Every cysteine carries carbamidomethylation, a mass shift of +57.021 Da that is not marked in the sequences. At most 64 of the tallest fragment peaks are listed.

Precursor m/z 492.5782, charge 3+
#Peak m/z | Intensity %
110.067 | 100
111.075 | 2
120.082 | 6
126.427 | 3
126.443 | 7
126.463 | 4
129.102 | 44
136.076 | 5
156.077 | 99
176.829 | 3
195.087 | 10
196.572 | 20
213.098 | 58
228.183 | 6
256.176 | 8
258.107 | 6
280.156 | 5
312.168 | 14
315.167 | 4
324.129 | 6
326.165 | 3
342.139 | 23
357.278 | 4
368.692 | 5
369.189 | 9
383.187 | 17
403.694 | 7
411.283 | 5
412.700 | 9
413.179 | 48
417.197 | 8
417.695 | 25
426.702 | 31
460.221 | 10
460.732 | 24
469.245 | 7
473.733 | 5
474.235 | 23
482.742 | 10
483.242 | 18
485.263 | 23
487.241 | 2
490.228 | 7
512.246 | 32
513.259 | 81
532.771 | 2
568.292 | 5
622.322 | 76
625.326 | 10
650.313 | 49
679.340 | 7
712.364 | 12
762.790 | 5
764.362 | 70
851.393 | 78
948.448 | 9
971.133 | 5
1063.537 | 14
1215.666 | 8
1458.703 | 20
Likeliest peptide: RVPCHNSLVAEGH
Confidence: near certain
Close rivals: nothing close
PTMs: only the fixed ones | Precursor mass error: +1.9 ppm | Matched intensity: 60% | Bond coverage: 10 of 12 | From protein: D-lactate dehydrogenase (SMACR_01464, A0A8S8ZUD3) | Location: 337-349 | Peptide ends: one end was not made by the enzyme | Stretches of unproven order: R1-V2, P3-C4
Fragment ions:
- 156.077: y1
- 195.087: y2-18
- 213.098: y2
- 228.183: a2
- 256.176: b2
- 258.107: internal AEG
- 315.167: internal NSL
- 324.129: y3-18
- 342.139: y3
- 413.179: y4
- 417.197: b7-18^2+
- 473.733: b8-18^2+
- 482.742: b8^2+
- 485.263: a4
- 512.246: y5
- 513.259: b4
- 622.322: a5
- 625.326: y6
- 650.313: b5
- 712.364: y7
- 764.362: b6
- 851.393: b7
- 1063.537: b9

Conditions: The sample was prepared from Sordaria macrospora. The sample: strain: R19027 (wild type); genotype: wild type; genome: PRJNA391581; material: mycelium; time: 7 days; medium: BMM liquid medium; method: trypsin digestion, pH 8. Proteolytic enzyme: trypsin.